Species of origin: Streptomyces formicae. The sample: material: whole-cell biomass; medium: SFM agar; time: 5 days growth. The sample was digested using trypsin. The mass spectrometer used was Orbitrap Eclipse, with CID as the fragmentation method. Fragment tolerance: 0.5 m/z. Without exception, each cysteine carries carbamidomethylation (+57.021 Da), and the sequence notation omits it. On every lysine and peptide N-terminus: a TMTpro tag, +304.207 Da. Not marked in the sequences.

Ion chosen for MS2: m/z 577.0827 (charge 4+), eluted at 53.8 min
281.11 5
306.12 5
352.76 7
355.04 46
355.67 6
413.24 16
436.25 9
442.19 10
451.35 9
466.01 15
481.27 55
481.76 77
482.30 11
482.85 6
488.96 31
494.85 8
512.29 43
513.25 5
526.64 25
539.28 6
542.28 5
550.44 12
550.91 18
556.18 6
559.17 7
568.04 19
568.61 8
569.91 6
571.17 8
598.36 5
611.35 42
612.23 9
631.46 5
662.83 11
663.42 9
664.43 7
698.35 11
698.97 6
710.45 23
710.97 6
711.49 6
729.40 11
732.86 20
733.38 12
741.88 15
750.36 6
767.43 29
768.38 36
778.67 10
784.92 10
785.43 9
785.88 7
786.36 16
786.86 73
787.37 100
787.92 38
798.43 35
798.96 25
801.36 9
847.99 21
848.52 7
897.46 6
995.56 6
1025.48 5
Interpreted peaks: 355.67: y6++ | 413.24: y3 | 512.29: y4 | 513.25: y4 M+1 | 569.91: b5++ | 598.36: b6++ | 611.35: y5 | 612.23: y5 M+1 | 662.83: b7++ | 698.35: b8++ | 710.45: y6 | 732.86: b9-H2O++ | 741.88: b9++ | 798.43: b10++ | 847.99: b11++ | 897.46: b12++
Best hit: QTGKDGEASLVVVTHR, very strong
PTMs: only the fixed ones; Formula: C87[13C]14H171N25[15N]4O31; Error: -1.3 ppm; Intensity explained: 24%; Bond coverage: 9 of 15; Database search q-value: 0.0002; Taxon: Streptomyces formicae; Observed mass: 2304.302 Da; Order taken from the database: Q1-D5, T14-R16